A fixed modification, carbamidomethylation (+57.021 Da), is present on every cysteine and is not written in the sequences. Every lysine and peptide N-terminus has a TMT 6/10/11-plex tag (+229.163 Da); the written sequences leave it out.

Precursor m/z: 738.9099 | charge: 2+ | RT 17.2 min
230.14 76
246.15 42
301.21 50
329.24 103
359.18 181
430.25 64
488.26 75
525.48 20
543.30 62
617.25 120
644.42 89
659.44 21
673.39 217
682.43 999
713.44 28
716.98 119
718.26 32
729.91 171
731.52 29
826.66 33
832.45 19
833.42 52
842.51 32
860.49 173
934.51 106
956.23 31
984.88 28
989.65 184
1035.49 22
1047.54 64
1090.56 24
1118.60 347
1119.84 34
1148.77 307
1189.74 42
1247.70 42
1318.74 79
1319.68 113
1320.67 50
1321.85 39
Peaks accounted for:
359.18	y3
488.26	y4
617.25	y5
833.42	y7
934.51	y8
1047.54	y9
1148.77	y10
329.24	b1
430.25	b2
543.30	b3
644.42	b4
731.52	b5
860.49	b6
989.65	b7
1118.60	b8
1189.74	b9
673.39	b10++
525.48	b3-H2O
713.44	b5-H2O
842.51	b6-H2O
301.21	a1
832.45	a6
1090.56	a8
729.91	prec-H2O++
Possible peptides:
- VTLTSEEEARL	very strong
Monoisotopic mass: 1475.8034 Da
Precursor mass error: +1.2 ppm
Bonds covered: 10 of 10
Protein match: L-lactate dehydrogenase A chain (LDHA, P00338)

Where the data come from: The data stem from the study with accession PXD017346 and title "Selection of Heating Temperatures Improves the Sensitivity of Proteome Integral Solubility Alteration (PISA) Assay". Sample from Homo sapiens. Recorded for this sample: material: cell line lysate. Digestion protease: trypsin. Acquisition details: instrument Orbitrap Fusion, fragmentation CID. The fragment scans are low resolution (about ±0.5 m/z).